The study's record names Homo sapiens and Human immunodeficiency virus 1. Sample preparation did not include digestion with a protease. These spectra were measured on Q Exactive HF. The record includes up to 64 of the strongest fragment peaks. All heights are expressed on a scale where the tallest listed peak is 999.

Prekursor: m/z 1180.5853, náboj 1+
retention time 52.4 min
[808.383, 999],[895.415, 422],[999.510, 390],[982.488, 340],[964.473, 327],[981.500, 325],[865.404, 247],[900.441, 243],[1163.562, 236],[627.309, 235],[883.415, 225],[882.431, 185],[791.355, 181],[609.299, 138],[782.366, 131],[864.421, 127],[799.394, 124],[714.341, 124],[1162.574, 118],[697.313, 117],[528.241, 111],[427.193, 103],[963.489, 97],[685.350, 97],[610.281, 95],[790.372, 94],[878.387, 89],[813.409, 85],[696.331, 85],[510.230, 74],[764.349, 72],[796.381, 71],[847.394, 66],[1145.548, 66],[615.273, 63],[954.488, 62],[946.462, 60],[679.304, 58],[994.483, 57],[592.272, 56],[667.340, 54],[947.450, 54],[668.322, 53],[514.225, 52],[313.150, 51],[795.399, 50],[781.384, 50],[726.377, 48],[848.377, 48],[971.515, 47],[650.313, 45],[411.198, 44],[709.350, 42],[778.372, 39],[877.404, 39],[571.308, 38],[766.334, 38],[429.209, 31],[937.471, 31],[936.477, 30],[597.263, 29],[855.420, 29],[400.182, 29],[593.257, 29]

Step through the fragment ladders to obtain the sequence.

The precursor m/z of 1180.5853 at charge 1+ translates to a neutral mass of 1179.578 Da.

The y series goes from the C-terminus, and its starting value is water plus a proton (19.018):
y 610.281: +591.263 = a gap that this step does not resolve
y 808.383: +198.102 = perhaps P + T (order unknown)
y 895.415: +87.032 = S
y 994.483: +99.068 = V
From the final y ion to the full peptide (MH+): 186.10 = perhaps S + V (order unknown)

Starting from a proton (1.007), the b series reads from the N-terminus:
b 571.308: +570.301 = a gap that this step does not resolve
b 685.350: +114.042 = N
b 799.394: +114.044 = N
b 900.441: +101.047 = T
b 999.510: +99.069 = V
(MH+ - H2O) less the final b ion: 163.06 = Y

So far the sequence reads {186.10}VS{198.102}NNTVY, with masses in place of the unread parts.

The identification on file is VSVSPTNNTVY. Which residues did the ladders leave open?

186.10: VS, 186.100 by calculation
198.102: PT, 198.100 by calculation
Whole peptide: calculated 1179.577 Da, measured 1179.578.

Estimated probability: 0.99
Explained peaks: 313.150 is internal-PTN, 400.182 is internal-SPTN, 427.193 is internal-PTNN, 429.209 is internal-NNTV, 528.241 is internal-PTNNT, 571.308 is b6, 592.272 is y5-H2O, 593.257 is y5-NH3, 610.281 is y5, 627.309 is internal-PTNNTV, 667.340 is b7-H2O, 668.322 is b7-NH3, 685.350 is b7, 781.384 is b8-H2O, 782.366 is b8-NH3, 790.372 is y7-H2O, 791.355 is y7-NH3, 799.394 is b8, 808.383 is y7, 877.404 is y8-H2O, 878.387 is y8-NH3, 882.431 is b9-H2O, 883.415 is b9-NH3, 895.415 is y8, 900.441 is b9, 971.515 is a10, 981.500 is b10-H2O, 982.488 is b10-NH3, 994.483 is y9, 999.510 is b10, 1162.574 is prec-H2O, 1163.562 is prec-NH3